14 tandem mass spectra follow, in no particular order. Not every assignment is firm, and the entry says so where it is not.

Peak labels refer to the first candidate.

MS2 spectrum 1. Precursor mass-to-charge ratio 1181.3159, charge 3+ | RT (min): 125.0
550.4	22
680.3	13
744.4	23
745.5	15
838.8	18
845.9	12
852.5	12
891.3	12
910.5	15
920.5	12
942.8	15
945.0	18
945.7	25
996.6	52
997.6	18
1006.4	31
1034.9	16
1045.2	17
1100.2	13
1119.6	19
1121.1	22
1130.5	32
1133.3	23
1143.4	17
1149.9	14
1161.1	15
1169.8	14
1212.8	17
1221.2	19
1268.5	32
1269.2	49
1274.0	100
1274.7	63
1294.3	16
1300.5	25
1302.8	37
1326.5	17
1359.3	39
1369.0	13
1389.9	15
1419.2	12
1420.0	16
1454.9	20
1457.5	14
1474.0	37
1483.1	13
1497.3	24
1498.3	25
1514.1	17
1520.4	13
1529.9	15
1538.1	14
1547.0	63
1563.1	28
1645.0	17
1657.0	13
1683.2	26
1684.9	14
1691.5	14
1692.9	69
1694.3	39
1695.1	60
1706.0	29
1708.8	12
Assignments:
550.4,y2+
744.4,b4+
891.3,b5+
920.5,b15++
945.0,y14++
996.6,y6+
997.6,y6+ isotope
1006.4,b6+
1119.6,b7+
1133.3,y7+
1269.2,y21++
1274.0,b21++
1326.5,y22++
1684.9,y12-H2O+
Sequence: [TMTpro]-NVLIFDLGGGTFDVSILTIEDGIFEVK[TMTpro] and a sodium ion in place of a proton (+21.982 Da), position not fixed by the fragments (confidence 40%)

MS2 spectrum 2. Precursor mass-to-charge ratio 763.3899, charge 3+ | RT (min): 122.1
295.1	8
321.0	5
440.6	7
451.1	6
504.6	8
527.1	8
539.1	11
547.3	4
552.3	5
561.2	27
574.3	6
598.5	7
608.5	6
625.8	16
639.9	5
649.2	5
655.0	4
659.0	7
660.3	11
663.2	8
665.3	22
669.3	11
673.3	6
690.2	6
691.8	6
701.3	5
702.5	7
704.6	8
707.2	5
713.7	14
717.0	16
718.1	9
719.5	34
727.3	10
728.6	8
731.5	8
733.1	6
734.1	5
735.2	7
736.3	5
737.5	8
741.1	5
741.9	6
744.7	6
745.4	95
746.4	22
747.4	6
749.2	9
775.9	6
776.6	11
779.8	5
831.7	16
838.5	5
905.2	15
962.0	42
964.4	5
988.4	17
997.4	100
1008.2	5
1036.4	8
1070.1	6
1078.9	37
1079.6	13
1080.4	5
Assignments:
295.1,y2+
608.5,y5+
625.8,b8++
660.3,b9-H2O++
669.3,b9++
717.0,b10-H2O++
737.5,y6+
776.6,b11++
838.5,y7+
905.2,b13++
962.0,b14++
988.4,b15-H2O++
997.4,b15++
1078.9,b16++
Sequence: [TMTpro]-ADLEM[Oxidation]QIESLTEELAYL (confidence 90%)
Theoretical neutral mass: 2287.1466 Da
Precursor mass error: +0.6 ppm
Species: Homo sapiens

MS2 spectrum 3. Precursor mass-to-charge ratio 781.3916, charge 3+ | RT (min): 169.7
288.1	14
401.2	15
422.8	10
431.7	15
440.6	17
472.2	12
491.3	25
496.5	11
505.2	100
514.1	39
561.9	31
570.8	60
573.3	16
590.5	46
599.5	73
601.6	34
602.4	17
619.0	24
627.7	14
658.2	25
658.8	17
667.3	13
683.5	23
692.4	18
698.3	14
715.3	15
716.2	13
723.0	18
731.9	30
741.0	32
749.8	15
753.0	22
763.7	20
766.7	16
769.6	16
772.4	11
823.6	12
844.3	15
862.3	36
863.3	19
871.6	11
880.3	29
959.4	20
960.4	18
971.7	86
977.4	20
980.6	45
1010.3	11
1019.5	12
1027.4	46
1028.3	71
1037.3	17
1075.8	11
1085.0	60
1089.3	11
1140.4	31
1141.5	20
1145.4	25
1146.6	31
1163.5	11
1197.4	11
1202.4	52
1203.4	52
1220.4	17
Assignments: nothing assigned
Sequence: unidentified

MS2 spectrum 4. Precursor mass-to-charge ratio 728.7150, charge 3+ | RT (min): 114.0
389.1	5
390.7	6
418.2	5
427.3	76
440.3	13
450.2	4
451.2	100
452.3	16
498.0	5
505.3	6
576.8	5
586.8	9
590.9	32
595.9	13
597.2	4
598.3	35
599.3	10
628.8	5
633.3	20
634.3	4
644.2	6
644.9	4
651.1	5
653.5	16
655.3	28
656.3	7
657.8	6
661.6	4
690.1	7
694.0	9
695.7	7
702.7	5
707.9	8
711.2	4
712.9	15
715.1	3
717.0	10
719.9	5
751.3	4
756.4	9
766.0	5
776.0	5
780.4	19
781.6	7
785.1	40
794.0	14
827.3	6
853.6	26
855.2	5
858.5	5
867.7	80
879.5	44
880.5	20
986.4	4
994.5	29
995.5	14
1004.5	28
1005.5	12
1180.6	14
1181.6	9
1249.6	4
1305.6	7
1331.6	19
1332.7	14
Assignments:
427.3,y5++
440.3,b5++
451.2,y1+
452.3,y1+ isotope
505.3,b2+
586.8,y7-H2O++
590.9,b7++
595.9,y7++
598.3,y2+
599.3,y2+ isotope
633.3,b3+
634.3,b3+ isotope
653.5,y8++
655.3,y3+
656.3,y3+ isotope
694.0,y9-H2O++
756.4,y4+
780.4,b4+
785.1,b11-H2O++
794.0,b11++
853.6,y5+
858.5,b12-H2O++
867.7,b12++
879.5,b5+
880.5,b5+ isotope
986.4,y6-H2O+
994.5,b6+
995.5,b6+ isotope
1004.5,y6+
1005.5,y6+ isotope
1180.6,b7+
1181.6,b7+ isotope
1305.6,y8+
1331.6,b8+
1332.7,b8+ isotope
Sequence: [+304.2071]-SIQFVDWC[+47.9847]PTGFK[+304.2071] (confidence 40%)

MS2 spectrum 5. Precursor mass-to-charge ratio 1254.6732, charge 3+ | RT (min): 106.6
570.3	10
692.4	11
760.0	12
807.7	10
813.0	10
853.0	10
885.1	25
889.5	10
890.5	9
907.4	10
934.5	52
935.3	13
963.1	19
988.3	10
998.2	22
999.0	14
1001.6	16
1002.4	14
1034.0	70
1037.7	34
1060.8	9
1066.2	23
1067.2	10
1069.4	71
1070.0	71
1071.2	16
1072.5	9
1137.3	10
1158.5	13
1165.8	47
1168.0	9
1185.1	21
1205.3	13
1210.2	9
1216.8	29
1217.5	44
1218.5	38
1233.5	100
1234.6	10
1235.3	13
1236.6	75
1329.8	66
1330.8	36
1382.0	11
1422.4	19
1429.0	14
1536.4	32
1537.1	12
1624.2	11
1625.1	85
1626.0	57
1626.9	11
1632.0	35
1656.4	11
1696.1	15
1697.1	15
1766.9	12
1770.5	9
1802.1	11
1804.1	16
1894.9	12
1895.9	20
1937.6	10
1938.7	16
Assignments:
692.4,y3+
807.7,y4+
885.1,b13++
934.5,b14++
963.1,b15++
1001.6,b6+
1034.0,y6+ or b17++
1060.8,b18-H2O++
1066.2,y18++
1069.4,b18++
1072.5,b7+
1158.5,y20++
1168.0,b20++
1217.5,b21++
1329.8,y9+ or b23++
1429.0,y10+
1537.1,y27-H2O++
1625.1,y12+
1626.0,y12+ isotope
1632.0,b12+
1696.1,y13+
1697.1,y13+ isotope
Sequence: [TMTpro]-M[Oxidation]GYAEEAPYDAIHVGAAAPVVPQALIDQLK[TMTpro] (confidence 99%)
Theoretical neutral mass: 3760.9995 Da
Precursor mass error: -0.5 ppm
Species: Mus musculus

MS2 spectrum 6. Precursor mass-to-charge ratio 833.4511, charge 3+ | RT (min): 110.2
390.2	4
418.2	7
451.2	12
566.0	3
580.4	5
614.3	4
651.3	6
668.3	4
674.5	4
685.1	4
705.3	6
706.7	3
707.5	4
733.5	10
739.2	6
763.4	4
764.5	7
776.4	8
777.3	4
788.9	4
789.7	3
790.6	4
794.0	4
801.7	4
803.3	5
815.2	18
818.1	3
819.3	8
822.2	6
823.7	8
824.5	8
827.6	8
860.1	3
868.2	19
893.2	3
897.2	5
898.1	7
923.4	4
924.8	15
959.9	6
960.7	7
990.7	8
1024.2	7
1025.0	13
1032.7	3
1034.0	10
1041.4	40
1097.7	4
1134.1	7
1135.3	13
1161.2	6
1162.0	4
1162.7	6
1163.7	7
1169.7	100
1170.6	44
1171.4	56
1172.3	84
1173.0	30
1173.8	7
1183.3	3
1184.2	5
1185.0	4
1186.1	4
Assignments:
390.2,a1+
418.2,b1+
451.2,y1+
580.4,y2+
651.3,y3+
705.3,b4+
764.5,y4+
776.4,b5+
777.3,b5+ isotope
868.2,b13++
923.4,b6+
924.8,b14++
990.7,y15++
1025.0,b16++
1041.4,y16++
Sequence: [TMTpro]-ITGEAFVQFASQELAEK[TMTpro] plus a sodium ion in place of a proton (+21.982 Da), site not determined (confidence 90%)
Species: Mus musculus

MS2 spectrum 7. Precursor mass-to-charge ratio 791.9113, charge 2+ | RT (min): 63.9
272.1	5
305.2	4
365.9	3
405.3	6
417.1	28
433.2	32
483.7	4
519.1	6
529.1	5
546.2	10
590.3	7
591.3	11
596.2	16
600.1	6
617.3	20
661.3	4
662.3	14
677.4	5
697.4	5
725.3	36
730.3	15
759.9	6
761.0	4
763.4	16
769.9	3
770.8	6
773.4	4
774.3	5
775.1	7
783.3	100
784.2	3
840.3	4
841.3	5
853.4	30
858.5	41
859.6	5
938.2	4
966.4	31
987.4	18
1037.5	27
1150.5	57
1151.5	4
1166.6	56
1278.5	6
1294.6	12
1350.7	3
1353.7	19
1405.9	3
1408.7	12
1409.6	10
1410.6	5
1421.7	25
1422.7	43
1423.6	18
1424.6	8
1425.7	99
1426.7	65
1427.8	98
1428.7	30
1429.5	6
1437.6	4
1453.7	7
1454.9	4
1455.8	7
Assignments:
272.1,y2-NH3+
405.3,a1+
417.1,y3+
433.2,b1+
529.1,y4-NH3+
546.2,y4+
596.2,b2+
600.1,y5-NH3+
617.3,y5+
697.4,a3+
725.3,b3+
730.3,y6+
783.3,precursor-H2O++
840.3,y7-H2O+
841.3,y7-NH3+
853.4,b4+
858.5,y7+
859.6,y7+ isotope
966.4,b5+
987.4,y8+
1037.5,b6+
1150.5,y9+
1151.5,y9+ isotope
1166.6,b7+
1294.6,b8+
1408.7,b9+
1409.6,b9+ isotope
Sequence: [TMTpro]-QYEQLAEQNR (confidence 99%)
Theoretical neutral mass: 1581.8072 Da
Precursor mass error: +0.6 ppm
Species: Homo sapiens

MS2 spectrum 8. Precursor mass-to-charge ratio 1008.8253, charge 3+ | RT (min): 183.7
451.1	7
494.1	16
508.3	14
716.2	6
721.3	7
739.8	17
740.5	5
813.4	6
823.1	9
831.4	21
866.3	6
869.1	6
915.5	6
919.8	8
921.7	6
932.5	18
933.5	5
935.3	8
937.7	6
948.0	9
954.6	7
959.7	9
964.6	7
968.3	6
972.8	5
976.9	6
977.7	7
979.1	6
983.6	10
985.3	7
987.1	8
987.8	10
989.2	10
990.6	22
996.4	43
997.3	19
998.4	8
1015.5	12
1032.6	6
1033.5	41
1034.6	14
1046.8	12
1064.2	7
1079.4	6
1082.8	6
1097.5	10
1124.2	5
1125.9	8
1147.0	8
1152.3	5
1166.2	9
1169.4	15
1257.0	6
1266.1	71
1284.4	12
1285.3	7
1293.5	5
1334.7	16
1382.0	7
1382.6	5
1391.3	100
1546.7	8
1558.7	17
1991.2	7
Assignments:
494.1,y4+
716.2,y12++
721.3,y6+
739.8,b11++
813.4,b5-H2O+
831.4,b5+
866.3,y15++
919.8,b14-H2O++ or b14-NH3++
932.5,b6+
933.5,b6+ isotope
948.0,y16++ or b15-H2O++
987.8,y17-NH3++ or y17-H2O++
996.4,y17++
1015.5,b7-H2O+
1033.5,b7+
1034.6,b7+ isotope
1046.8,y18++
1079.4,b17++
1097.5,y19++
1147.0,y20++
1169.4,y10+
1257.0,b20-H2O++
1266.1,b20++
1284.4,y11+
1285.3,y11+ isotope
1293.5,b9+
1334.7,b21++
1382.0,b22-H2O++
1391.3,b22++
1546.7,y13+
Sequence: [TMTpro]-LNLSVTTPYNADFDGDEM[Oxidation]NLHLPQ (confidence 99%)
Theoretical neutral mass: 3023.4507 Da
Precursor mass error: +1.1 ppm
Species: Mus musculus

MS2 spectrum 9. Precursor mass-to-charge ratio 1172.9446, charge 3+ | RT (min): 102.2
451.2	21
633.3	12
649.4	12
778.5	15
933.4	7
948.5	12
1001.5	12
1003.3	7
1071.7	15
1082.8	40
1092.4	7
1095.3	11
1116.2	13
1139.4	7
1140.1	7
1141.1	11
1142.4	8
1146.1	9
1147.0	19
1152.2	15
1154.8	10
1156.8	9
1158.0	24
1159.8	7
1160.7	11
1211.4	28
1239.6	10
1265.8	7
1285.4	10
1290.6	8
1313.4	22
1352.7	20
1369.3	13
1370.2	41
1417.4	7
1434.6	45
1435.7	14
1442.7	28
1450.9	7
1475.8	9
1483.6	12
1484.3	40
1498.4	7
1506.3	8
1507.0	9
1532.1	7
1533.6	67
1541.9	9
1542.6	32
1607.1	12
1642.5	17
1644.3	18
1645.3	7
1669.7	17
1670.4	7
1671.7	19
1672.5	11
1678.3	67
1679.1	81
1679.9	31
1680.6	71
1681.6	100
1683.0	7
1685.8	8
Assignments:
451.2,y1+
633.3,b3+
649.4,y3+
778.5,y4+
948.5,y6+
1001.5,y14++
1082.8,b16++
1092.4,b8-H2O+
1139.4,y16++
1147.0,b17++
1239.6,b9+ or y18++
1285.4,b19++
1290.6,y19++
1313.4,b20++
1352.7,b10+
1369.3,y21++
1370.2,b21++
1434.6,b22++
1442.7,y22++
1484.3,b23++
1507.0,y23++
1533.6,b24++
1542.6,y24++
Sequence: [TMTpro]-EAQFGTTAEIYAYREEQ[Deamidated]EFGIEVVK[TMTpro] (confidence 90%)
Theoretical neutral mass: 3515.7957 Da
Precursor mass error: +4.6 ppm
Species: Mus musculus

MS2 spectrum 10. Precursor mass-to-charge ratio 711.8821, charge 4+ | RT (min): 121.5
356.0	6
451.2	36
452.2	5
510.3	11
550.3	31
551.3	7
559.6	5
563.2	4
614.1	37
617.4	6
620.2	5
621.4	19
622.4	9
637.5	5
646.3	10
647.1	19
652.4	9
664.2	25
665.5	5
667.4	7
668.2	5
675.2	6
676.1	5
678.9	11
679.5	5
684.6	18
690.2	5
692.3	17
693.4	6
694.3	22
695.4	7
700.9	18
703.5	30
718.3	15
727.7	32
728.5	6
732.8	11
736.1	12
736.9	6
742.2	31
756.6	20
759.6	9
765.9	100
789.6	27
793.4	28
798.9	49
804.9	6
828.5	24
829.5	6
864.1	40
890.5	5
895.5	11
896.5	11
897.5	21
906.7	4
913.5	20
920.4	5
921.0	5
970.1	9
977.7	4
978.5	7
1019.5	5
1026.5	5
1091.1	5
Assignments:
451.2,y1+
452.2,y1+ isotope
510.3,b6++
550.3,y2+
551.3,y2+ isotope
563.2,b2+
621.4,y3+
622.4,y3+ isotope
664.2,b3+
678.9,y10++
692.3,y4+
693.4,y4+ isotope
793.4,y5+
828.5,y13++
864.1,y14++
890.5,b5+
913.5,y15++
920.4,b14++
970.1,b15++
1019.5,b6+
1026.5,b16++
1091.1,y18++
Sequence: [TMTpro]-EETPEEVAAEVLAEVITAAVK[TMTpro] with a calcium ion in place of two protons (+37.947 Da) (unlocalised) (confidence 90%)
Species: Mus musculus

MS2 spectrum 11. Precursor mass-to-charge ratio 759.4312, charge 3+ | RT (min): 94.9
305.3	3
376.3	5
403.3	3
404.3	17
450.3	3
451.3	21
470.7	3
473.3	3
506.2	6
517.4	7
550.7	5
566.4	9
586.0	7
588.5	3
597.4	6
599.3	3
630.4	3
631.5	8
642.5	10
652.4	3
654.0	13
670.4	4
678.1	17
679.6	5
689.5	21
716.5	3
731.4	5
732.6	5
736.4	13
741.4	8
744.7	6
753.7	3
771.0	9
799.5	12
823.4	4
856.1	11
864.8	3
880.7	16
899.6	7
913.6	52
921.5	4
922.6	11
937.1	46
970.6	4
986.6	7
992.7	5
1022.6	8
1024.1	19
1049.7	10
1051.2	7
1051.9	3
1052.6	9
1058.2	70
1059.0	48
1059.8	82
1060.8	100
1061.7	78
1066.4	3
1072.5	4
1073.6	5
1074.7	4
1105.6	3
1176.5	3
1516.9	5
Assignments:
376.3,a1+
404.3,b1+
450.3,y5++
451.3,y1+
517.4,b2+
566.4,y2+
597.4,b9++
631.5,b3+
654.0,b10++
689.5,b11++
736.4,y4+
771.0,b12++
799.5,b13++
823.4,y13++
856.1,b14++
880.7,y14++
899.6,y5+
913.6,b15++
937.1,y15++
970.6,y6+
1105.6,b8-NH3+
Sequence: [TMTpro]-VINEPTAAALAYGLDK[TMTpro] plus a sodium ion in place of a proton (+21.982 Da), site not determined (confidence 90%)
Species: Mus musculus

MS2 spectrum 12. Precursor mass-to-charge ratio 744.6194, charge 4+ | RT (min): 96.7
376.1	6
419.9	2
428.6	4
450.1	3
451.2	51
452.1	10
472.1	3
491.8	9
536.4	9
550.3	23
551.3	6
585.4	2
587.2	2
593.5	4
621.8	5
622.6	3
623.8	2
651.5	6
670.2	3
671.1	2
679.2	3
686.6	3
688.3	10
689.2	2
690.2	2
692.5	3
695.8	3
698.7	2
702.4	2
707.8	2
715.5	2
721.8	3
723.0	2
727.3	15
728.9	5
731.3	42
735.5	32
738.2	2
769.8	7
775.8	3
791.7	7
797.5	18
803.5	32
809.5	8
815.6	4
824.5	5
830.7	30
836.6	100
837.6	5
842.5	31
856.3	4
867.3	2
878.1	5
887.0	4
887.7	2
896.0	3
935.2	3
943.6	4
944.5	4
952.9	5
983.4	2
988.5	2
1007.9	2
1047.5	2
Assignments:
376.1,b1+
451.2,y1+
452.1,y1+ isotope
536.4,b9++
550.3,y2+
551.3,y2+ isotope
587.2,b3+
688.3,b4+
689.2,b4+ isotope
856.3,b6+
867.3,y14++
952.9,y16++
988.5,y17++
Sequence: [TMTpro]-APNTPASGANGDGSM[Oxidation]SQ[Deamidated]TQSGSTVK[TMTpro] (confidence 65%); else [TMTpro]-APNTPASGANGDGSM[Oxidation]SQTQ[Deamidated]SGSTVK[TMTpro] (confidence 25%)
Species: Achromobacter lyticus

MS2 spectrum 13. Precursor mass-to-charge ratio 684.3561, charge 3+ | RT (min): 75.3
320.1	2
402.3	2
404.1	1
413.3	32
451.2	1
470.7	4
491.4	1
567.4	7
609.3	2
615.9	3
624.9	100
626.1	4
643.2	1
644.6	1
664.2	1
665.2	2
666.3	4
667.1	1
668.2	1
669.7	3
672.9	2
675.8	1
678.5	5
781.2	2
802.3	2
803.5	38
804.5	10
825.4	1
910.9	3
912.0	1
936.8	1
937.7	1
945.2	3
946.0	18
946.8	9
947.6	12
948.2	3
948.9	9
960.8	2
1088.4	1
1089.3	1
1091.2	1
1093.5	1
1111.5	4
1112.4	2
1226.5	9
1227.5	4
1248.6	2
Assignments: nothing assigned
Sequence: no confident match

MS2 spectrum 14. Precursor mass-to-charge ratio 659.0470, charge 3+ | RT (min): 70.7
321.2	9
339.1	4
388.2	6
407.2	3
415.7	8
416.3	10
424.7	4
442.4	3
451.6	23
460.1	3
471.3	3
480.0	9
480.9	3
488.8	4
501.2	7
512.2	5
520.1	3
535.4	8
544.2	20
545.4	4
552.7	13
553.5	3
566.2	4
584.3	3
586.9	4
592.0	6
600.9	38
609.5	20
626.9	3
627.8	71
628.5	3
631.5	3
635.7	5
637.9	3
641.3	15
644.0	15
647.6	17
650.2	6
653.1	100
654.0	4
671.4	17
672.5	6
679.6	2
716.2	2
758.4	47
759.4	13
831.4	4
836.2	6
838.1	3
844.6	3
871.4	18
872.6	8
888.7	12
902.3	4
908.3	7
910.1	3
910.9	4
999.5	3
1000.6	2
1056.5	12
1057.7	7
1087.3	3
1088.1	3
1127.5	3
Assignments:
424.7,b5++
501.2,y4+
552.7,b8++
609.5,b9++
644.0,b10-H2O++
671.4,y6+
672.5,y6+ isotope
758.4,y7+
759.4,y7+ isotope
831.4,b5-NH3+
838.1,y13++
871.4,y8+
872.6,y8+ isotope
888.7,y14++
999.5,y9+
1000.6,y9+ isotope
1056.5,y10+
1057.7,y10+ isotope
1127.5,y11+
Sequence: QATK[TMTpro]DAGQISGLNVLR (confidence 99%)
Theoretical neutral mass: 1974.1183 Da
Precursor mass error: +0.5 ppm
Species: Mus musculus

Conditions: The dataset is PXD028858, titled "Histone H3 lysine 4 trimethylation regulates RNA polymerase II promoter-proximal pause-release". Sample source (organism): Mus musculus. Experimental condition: strain: E14 embryonic stem cells, DPY30-mAID; material: cells; extract: immunoprecipitate; mixed conditions: vehicle (DMSO) 0 h and auxin 8 h; anti-RNA polymerase II and IgG control pull-downs. Protein digestion was performed with trypsin. Fragmentation was carried out by CID, with Orbitrap Fusion Lumos as the instrument. The fragment scans are low resolution (about ±0.5 m/z).